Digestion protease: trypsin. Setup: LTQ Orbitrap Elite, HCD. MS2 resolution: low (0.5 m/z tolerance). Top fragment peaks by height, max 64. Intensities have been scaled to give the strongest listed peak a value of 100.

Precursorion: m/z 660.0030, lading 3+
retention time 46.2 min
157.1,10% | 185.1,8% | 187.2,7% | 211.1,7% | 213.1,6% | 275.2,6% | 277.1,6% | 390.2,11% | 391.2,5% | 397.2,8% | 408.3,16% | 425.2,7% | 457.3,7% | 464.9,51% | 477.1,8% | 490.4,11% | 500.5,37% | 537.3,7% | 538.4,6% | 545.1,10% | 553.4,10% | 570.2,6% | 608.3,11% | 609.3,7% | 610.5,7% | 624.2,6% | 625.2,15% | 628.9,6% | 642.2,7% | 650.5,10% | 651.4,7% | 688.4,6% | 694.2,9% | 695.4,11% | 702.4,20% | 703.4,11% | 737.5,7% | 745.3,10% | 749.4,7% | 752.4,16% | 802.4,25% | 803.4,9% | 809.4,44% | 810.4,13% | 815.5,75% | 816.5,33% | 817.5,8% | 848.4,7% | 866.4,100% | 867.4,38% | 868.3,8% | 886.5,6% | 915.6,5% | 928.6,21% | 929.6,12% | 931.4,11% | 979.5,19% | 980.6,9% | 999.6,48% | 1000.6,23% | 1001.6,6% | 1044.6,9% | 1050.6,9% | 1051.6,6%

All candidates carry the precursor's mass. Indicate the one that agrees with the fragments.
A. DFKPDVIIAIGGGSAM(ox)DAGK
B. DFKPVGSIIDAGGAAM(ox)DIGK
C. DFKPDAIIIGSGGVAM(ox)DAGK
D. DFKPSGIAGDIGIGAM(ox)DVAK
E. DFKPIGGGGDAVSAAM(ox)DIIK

A, that is, DFKPDVIIAIGGGSAM(ox)DAGK.

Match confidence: 0.99
Marked peaks: 866.4 y10, 815.5 b7, 464.9 b8++, 999.6 b9, 809.4 y9, 867.4 y10 isotope, 500.5 b9++, 816.5 b7 isotope, 1000.6 b9 isotope, 928.6 b8, 702.4 b6, 979.5 y11, 408.3 b7++, 752.4 y8, 810.4 y9 isotope, 929.6 b8 isotope, 490.4 y11++, 695.4 y7, 608.3 y6, 390.2 y4, 703.4 b6 isotope, 980.6 y11 isotope, 1050.6 y12, 537.3 y5, 848.4 y10-H2O, 275.2 y3, 688.4 y15++, 1051.6 y12 isotope